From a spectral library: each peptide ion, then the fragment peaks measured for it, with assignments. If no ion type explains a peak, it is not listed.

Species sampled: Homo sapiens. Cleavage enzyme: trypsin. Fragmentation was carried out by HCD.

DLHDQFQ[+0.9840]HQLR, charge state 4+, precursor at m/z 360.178
- 110.072=86 (imm H)
- 120.081=74 (imm F)
- 158.093=7 (y1-NH3)
- 175.119=41 (y1)
- 201.124=44 (a2)
- 244.093=7 (int. DQ)
- 251.151=17 (int. LH)
- 253.095=19 (int. HD)
- 267.109=15 (int. Q[+0.9840]H)
- 277.165=76 (y4^2)
- 288.204=46 (y2)
- 341.686=45 (y5^2)
- 348.167=7 (b3-H2O)
- 366.180=12 (b3)
- 381.153=8 (int. HDQ)
- 399.236=24 (y3-NH3)
- 403.865=56 (y9^3)
- 415.221=31 (y6^2)
- 416.263=100 (y3)
- 470.738=35 (y7-NH3^2)
- 481.205=11 (b4)
- 536.764=10 (y8^2)
- 553.322=52 (y4)
- 682.364=14 (y5)
- 829.433=8 (y6)
Reliability: 0.99

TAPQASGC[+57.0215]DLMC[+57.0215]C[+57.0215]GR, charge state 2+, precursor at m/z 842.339
- 141.102=4 (int. AP-CO)
- 145.097=12 (a2)
- 169.097=4 (int. AP)
- 173.092=8 (b2)
- 175.119=6 (y1)
- 198.124=18 (int. PQ-CO)
- 200.103=3 (int. QA)
- 226.118=100 (int. PQ)
- 232.139=8 (y2)
- 252.135=3 (b3-H2O)
- 297.155=46 (int. APQ)
- 384.188=12 (int. PQAS)
- 392.172=11 (y3)
- 398.204=4 (b4)
- 451.227=4 (b5-H2O)
- 469.239=4 (b5)
- 552.201=24 (y4)
- 683.243=21 (y5)
- 698.764=8 (y12-H2O^2)
- 747.290=8 (y13-H2O^2)
- 747.785=22 (y13-NH3^2)
- 756.296=100 (y13^2)
- 796.326=29 (y6)
- 911.351=15 (y7)
- 1071.380=13 (y8)
- 1128.404=42 (y9)
- 1197.424=3 (y10-H2O)
- 1215.437=75 (y10)
- 1269.451=3 (y11-NH3)
- 1286.475=88 (y11)
- 1397.512=8 (y12-NH3)
- 1414.535=12 (y12)
- 1511.594=10 (y13)
Reliability: 0.99